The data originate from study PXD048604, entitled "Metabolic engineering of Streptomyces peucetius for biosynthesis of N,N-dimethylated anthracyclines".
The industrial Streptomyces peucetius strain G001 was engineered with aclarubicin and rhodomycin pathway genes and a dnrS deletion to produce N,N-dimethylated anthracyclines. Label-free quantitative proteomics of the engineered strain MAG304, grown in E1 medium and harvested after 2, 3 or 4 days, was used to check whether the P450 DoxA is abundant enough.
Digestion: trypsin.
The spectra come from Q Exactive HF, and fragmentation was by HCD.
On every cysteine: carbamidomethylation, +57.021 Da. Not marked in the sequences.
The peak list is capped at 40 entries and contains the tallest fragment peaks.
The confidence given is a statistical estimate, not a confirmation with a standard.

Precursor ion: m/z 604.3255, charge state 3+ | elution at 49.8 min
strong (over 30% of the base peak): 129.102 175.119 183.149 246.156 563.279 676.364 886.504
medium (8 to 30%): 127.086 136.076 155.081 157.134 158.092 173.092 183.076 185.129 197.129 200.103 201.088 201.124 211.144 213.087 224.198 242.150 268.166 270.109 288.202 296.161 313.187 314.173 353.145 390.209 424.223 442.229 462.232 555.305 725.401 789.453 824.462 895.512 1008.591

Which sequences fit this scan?
EALQIGPDTPIITTDAR
How sure: 0.99

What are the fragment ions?
  127.086 internal GP-CO
  155.081 internal GP
  157.134 internal AL-CO
  158.092 y1-NH3
  173.092 a2
  175.119 y1
  183.076 b2-H2O
  183.149 internal PI-CO
  185.129 internal AL
  201.088 b2
  211.144 internal PI
  213.087 internal PD
  242.150 internal LQ
  246.156 y2
  268.166 internal IGP
  270.109 internal GPD
  296.161 b3-H2O
  313.187 internal ALQ
  314.173 b3
  424.223 b4-H2O
  442.229 b4
  462.232 y4
  563.279 y5
  676.364 y6
  789.453 y7
  886.504 y8

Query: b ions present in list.
b2, b3 and b4.

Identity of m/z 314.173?
m/z 314.173 is due to b3, that is, the first 3 residues (EAL), charge 1+.

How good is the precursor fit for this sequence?
+4.1 ppm, based on a calculated m/z of 604.3230.

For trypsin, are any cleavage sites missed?
No, none.